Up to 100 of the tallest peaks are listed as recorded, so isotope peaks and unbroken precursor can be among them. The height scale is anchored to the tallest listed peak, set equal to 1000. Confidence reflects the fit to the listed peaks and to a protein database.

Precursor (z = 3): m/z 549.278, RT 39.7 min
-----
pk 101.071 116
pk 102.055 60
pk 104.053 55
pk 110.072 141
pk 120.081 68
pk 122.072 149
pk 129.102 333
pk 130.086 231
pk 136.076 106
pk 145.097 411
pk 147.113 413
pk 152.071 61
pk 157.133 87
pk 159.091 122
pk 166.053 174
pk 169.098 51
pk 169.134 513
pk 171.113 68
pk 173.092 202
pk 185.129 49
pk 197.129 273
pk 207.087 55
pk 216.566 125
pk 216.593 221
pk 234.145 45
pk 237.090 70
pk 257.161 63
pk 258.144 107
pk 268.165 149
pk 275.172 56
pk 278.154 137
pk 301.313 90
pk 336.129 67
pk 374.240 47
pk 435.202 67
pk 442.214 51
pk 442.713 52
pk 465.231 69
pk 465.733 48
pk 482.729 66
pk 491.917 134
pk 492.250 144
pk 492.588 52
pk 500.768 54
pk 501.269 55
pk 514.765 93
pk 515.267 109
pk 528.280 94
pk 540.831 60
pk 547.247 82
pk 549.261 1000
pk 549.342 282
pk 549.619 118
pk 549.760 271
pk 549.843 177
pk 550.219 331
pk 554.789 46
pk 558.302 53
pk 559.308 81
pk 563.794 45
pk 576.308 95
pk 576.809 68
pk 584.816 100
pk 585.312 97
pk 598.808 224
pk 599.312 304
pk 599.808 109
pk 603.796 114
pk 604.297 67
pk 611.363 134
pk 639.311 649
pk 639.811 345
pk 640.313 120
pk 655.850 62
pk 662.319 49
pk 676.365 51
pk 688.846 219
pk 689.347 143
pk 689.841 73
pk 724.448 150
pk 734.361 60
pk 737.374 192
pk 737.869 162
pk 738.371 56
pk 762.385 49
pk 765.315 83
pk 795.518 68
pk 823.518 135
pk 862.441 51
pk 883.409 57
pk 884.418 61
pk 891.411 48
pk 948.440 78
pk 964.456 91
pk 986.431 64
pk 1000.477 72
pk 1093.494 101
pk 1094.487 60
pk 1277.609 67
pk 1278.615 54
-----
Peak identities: 102.055 is Imm-E, 104.053 is Imm-M, 129.102 is y1-H2O, 130.086 is y1-NH3, 145.097 is a2, 147.113 is y1, 173.092 is b2, 268.165 is internal-APV, 278.154 is y2, 482.729 is y8^2, 491.917 is y13^3, 492.250 is y13^3+i, 492.588 is y13^3+2i, 547.247 is y9^2, 603.796 is y10^2, 604.297 is y10^2+i, 639.311 is y11^2, 639.811 is y11^2+i, 640.313 is y11^2+2i, 688.846 is y12^2, 689.347 is y12^2+i, 734.361 is y6, 737.374 is y13^2, 964.456 is y8, 1093.494 is y9, 1277.609 is y11, 1278.615 is y11+i
Peptide call: TAPVALETENRGEMK
Posterior probability: 0.99
Chemical formula: C68H116N20O25S
Calculated mass: 1644.8141 Da
Backbone bonds with an ion: 9 of 14
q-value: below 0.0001
From protein: Synaptotagmin-like protein 2 (Sytl2, Q99N50)
Protein's organism: Mus musculus
Observed mass: 1644.812 Da
Order not fixed by the main ion series: T1-A2, T8-E9, N10-E13

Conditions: The sample under study is from Mus musculus. Conditions of this sample: strain: C57BL/10J; extract: SDS lysate, MED FASP LysC and trypsin digest. Protease for the digest: trypsin. The spectra come from Q Exactive HF, and fragmentation was by HCD.